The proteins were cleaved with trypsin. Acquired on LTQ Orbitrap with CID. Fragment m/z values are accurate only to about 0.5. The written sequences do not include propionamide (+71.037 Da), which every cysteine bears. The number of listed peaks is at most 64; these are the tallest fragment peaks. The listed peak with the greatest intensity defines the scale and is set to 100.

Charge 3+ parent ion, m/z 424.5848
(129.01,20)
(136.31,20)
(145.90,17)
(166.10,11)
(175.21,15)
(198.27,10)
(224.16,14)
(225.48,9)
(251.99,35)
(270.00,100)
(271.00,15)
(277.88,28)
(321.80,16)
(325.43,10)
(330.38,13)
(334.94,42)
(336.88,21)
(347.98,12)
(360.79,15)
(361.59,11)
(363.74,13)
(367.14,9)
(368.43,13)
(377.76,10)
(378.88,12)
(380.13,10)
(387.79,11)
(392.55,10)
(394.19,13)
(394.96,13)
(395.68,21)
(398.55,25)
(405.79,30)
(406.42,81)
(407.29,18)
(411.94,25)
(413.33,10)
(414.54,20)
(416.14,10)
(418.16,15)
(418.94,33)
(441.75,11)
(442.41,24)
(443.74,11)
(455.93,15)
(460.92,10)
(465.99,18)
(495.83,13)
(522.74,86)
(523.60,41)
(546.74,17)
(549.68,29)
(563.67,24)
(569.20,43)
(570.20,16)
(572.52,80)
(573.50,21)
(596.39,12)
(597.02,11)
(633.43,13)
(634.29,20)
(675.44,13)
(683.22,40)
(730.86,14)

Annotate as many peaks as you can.
175.21	y1
330.38	y5++
363.74	b7++
418.16	y3
465.99	y8++
522.74	y9++
572.52	y10++

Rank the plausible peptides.
KVNSIAIKNER (near certain)

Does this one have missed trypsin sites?
2: after K1 and K8.

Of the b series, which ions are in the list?
b7.